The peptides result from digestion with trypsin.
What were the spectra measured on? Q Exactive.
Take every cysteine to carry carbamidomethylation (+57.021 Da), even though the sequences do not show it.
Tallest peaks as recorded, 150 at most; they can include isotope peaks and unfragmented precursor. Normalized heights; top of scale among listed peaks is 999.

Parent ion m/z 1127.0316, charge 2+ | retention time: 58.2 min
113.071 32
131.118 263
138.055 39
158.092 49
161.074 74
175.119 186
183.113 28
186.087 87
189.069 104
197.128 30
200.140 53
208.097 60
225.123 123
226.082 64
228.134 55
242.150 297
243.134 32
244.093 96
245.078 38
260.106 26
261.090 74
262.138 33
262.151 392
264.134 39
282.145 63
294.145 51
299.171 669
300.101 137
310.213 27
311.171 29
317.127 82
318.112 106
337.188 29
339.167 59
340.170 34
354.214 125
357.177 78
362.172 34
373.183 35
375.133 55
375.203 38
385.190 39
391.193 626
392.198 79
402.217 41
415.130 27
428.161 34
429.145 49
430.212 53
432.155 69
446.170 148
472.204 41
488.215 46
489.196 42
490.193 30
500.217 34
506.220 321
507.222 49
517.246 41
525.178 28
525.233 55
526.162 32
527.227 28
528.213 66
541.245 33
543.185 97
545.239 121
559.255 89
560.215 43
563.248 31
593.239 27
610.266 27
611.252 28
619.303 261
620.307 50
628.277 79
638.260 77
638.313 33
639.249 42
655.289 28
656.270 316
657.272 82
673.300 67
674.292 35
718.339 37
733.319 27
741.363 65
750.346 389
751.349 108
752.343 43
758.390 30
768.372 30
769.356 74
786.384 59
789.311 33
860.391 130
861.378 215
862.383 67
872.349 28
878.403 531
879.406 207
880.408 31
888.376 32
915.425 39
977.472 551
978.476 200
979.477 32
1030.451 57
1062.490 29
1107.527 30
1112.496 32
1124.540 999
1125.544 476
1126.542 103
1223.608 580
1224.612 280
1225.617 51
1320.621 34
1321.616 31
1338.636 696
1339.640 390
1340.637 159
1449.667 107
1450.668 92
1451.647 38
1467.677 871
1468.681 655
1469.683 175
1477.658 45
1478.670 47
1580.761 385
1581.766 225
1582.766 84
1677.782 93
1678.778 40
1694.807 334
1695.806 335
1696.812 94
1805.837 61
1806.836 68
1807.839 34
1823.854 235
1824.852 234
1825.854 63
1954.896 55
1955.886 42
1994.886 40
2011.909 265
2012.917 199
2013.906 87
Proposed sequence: LQGMENLEDVFVQMLDESR - very high, 99%
Chemical formula: C95H153N25O34S2 | Theoretical neutral mass: 2252.0453 Da | Intensity explained: 88% | Cleavages seen: 17 of 18 | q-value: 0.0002 | Observed mass: 2252.049 Da
Annotation: y1 (175.119), y2 (262.151), y3 (391.193), y4 (506.220), y5 (619.303), y6 (750.346), y7 (878.403), y8 (977.472), y9 (1124.540), y10 (1223.608), y11 (1338.636), y12 (1467.677), y13 (1580.761), y14 (1694.807), y15 (1823.854), y16 (1954.896), y17 (2011.909), b2 (242.150), b3 (299.171), b4 (430.212), b5 (559.255), b6 (673.300), b7 (786.384), b8 (915.425), b9 (1030.451), y1-NH3 (158.092), y3-H2O (373.183), y4-H2O (488.215), y4-NH3 (489.196), y6-NH3 (733.319), y7-H2O (860.391), y7-NH3 (861.378), y11-H2O (1320.621), y12-H2O (1449.667), y14-NH3 (1677.782), y15-H2O (1805.837), y17-NH3 (1994.886), b2-NH3 (225.123), b3-NH3 (282.145), b5-H2O (541.245), b6-H2O (655.289), b6-NH3 (656.270), b7-H2O (768.372), b7-NH3 (769.356), b10-NH3 (1112.496), a4 (402.217), a7 (758.390), internal GM-CO (161.074), internal QG (186.087), internal GM (189.069), internal NL-CO (200.140), internal EN-H2O (226.082), internal NL (228.134), internal LE (243.134), internal EN (244.093), internal ED (245.078), internal QM (260.106), internal ME (261.090), internal GME-H2O (300.101), internal QGM (317.127), internal GME (318.112), internal ENL-H2O (339.167), internal ENL (357.177), internal DVF (362.172), internal MEN (375.133), internal FVQ (375.203), internal GMEN (432.155), internal QGME (446.170), internal NLED (472.204), y3 iso1 (392.198), y4 iso1 (507.222), y5 iso1 (620.307), b6-NH3 iso1 (657.272), y6 iso1 (751.349), y7-NH3 iso1 (862.383), y7 iso1 (879.406), y7 iso2 (880.408), y8 iso1 (978.476), y8 iso2 (979.477), y9 iso1 (1125.544), y9 iso2 (1126.542), y10 iso1 (1224.612), y10 iso2 (1225.617), y11-H2O iso1 (1321.616), y11 iso1 (1339.640), y11 iso2 (1340.637), y12-H2O iso1 (1450.668), y12 iso1 (1468.681), y12 iso2 (1469.683), y13 iso1 (1581.766), y13 iso2 (1582.766), y14-NH3 iso1 (1678.778), y14 iso1 (1695.806), y14 iso2 (1696.812), y15-H2O iso1 (1806.836), y15-H2O iso2 (1807.839), y15 iso1 (1824.852), y15 iso2 (1825.854), y16 iso1 (1955.886), y17 iso1 (2012.917), y17 iso2 (2013.906)